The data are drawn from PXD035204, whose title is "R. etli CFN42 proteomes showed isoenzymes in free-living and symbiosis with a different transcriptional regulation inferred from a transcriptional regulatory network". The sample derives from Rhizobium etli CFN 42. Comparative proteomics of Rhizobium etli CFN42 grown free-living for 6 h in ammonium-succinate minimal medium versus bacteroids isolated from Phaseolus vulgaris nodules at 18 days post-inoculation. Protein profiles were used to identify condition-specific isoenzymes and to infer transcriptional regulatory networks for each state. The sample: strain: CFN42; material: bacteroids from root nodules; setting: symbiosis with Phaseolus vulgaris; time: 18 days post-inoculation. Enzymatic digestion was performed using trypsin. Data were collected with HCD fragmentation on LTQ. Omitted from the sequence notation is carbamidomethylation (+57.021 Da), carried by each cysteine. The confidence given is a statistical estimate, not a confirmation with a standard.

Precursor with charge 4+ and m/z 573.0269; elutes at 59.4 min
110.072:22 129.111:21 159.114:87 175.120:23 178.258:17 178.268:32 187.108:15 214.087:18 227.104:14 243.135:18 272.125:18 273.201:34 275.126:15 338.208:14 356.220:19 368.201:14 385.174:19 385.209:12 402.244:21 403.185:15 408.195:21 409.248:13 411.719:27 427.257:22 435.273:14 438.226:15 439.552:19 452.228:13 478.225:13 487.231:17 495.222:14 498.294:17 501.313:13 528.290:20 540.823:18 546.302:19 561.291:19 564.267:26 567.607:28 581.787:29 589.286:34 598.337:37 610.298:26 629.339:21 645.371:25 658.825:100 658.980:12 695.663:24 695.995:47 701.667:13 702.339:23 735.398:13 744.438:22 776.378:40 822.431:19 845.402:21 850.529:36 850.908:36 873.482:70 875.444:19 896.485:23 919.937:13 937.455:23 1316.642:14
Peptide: SVQHHPEASPGPQDSHYLFR
Estimated confidence: 99%
Competing matches: -
Elemental formula: C101H145N31O31; Theoretical neutral mass: 2288.0723 Da; Mass error: +2.7 ppm; Bonds covered: 15 of 19; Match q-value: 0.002; Cleavage: one end was not made by the enzyme; Order taken from the database: S1-V2, P6-E7, P12-Q13, L18-F19
Matched peaks: y1 175.120; y3 435.273; y4 598.337; y5 735.398; y5++ 368.201; y6 822.431; y6++ 411.719; y7 937.455; y9++ 581.787; y10++ 610.298; y11 1316.642; y11++ 658.825; y11+++ 439.552; y12++ 702.339; y15++ 850.908; y15+++ 567.607; y17+++ 658.980; y18+++ 701.667; b2 187.108; b4 452.228; b5 589.286; b7++ 408.195; b9++ 487.231; b11++ 564.267; b9-H2O++ 478.225; a2 159.114; a5 561.291; internal PE 227.104; internal HH 275.126; internal PEAS 385.174; internal QHH 403.185; internal PGPQD 495.222; imm. H 110.072